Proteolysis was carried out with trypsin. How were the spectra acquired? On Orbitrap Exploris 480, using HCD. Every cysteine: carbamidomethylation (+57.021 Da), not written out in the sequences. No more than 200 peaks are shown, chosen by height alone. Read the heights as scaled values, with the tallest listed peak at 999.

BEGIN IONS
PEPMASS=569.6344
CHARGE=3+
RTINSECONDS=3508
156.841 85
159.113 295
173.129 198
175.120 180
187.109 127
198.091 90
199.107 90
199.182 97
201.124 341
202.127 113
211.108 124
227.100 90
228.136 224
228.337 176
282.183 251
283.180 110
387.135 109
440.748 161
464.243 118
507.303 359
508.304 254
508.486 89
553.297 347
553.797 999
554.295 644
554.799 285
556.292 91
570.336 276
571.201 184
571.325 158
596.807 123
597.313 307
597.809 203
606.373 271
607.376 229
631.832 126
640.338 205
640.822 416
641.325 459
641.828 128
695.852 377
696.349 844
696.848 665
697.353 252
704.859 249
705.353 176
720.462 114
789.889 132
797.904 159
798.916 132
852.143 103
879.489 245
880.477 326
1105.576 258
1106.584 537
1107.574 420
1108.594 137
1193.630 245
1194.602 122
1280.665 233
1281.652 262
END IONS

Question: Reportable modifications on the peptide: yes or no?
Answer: The answer is no.

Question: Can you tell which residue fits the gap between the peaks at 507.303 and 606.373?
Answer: Peak-to-peak difference 99.070; matches valine (V), residue mass 99.068.

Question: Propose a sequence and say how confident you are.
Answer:
1. LSVQSSPECIVGKFR, 0.99

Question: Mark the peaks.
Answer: y12-NH3 2+ 695.852 | y4 507.303 | y9 2+ 553.297 | b2 201.124 | y5 606.373 | y9 1105.576 | y4 isotope 508.304 | b3-H2O 282.183 | y7 879.489 | a2 173.129 | y1 175.120 | y10 2+ 596.807 | b2 isotope 202.127 | int. PEC 387.135

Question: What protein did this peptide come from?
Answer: Coagulation factor XIII A chain (F13a1, Q8BH61), residues 145 to 159.

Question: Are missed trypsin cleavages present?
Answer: The missed-cleavage count is 1, with no cut after K13.

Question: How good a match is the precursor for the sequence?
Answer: The calculated value is m/z 569.6347, and the resulting error is -0.5 ppm.

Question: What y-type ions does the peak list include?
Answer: y1, y4, y5, y7, y9 and y10.